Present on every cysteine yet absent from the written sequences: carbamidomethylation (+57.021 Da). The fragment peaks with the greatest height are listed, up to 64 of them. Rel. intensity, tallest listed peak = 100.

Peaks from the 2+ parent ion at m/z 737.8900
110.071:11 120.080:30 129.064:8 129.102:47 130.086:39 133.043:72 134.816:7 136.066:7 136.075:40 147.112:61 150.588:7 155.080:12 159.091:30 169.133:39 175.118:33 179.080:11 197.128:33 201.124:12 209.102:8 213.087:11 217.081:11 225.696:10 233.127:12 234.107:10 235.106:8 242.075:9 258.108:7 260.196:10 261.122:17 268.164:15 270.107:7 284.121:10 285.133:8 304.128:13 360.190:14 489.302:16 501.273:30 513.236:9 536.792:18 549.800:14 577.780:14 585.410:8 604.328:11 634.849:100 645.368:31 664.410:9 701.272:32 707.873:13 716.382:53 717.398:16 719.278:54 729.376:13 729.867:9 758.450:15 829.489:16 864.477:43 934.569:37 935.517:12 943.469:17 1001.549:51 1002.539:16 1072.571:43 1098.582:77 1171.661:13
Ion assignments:
y1 147.11
y2 260.20
y4 489.30
y5 604.33
y7 864.48
y8 1001.55
y8 2+ 501.27
y9 1072.57
y9 2+ 536.79
y11 2+ 634.85
b2 304.13
y1-H2O 129.10
y1-NH3 130.09
a1 179.08
parent-NH3 2+ 729.38
internal PVA 268.16
immonium H 110.07
immonium F 120.08
immonium Y 136.08
First choice: [Carbamyl]-YPVAHFIDQTLK, probability 0.99
Modified residues: carbamylation on the N-terminus; Formula: C69H103N17O19; Theoretical neutral mass: 1473.7616 Da; Precursor mass error: +2.6 ppm; Organism: Homo sapiens; Neutral mass: 1473.765 Da

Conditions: The sample under study is from Homo sapiens. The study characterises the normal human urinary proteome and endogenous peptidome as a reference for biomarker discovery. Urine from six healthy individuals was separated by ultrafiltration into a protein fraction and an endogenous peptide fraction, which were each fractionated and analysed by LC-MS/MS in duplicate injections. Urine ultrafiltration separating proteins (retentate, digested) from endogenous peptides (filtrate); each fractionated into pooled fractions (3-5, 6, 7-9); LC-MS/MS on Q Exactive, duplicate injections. Which fragmentation method? HCD.